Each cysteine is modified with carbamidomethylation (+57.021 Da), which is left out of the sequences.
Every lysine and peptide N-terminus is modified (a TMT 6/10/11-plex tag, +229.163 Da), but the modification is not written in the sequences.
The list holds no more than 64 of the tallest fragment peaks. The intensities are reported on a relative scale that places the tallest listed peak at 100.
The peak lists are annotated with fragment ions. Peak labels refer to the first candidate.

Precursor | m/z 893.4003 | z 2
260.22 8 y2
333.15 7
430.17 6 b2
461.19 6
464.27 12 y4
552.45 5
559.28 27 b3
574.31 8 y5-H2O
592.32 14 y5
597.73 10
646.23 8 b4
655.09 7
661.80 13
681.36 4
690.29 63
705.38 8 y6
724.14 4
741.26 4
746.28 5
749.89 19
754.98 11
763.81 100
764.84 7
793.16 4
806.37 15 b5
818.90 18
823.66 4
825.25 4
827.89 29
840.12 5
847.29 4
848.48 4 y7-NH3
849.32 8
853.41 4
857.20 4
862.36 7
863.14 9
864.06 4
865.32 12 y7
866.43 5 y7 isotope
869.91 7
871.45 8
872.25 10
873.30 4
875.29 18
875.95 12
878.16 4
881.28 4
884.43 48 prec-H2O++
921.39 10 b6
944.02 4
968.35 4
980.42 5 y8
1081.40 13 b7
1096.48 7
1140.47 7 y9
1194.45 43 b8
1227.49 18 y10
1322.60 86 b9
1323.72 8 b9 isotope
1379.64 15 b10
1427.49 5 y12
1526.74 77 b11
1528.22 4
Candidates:
1. EAESCDCLQGFQL [near certain]
Molecular formula: C71[13C]4H117N18[15N]O27S2; Calculated monoisotopic mass: 1784.7912 Da; Precursor mass error: -2.9 ppm; Explained intensity: 50%; Observed mass: 1784.786 Da

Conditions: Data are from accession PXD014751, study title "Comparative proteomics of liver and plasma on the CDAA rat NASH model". Taxonomy: Rattus norvegicus. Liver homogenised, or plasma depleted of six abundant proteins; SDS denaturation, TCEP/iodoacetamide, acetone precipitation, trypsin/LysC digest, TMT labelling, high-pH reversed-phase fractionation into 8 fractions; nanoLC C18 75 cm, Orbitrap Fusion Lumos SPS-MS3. Recorded for this sample: strain: Han Wistar (RjHan:WI); time: 12 weeks on diet; diet: CDAA and CSAA animals mixed in one TMT plex. Proteolysis: trypsin. The fragmentation method was CID, and the measurements were made on Orbitrap Fusion Lumos. The fragment scans are low resolution (about ±0.5 m/z).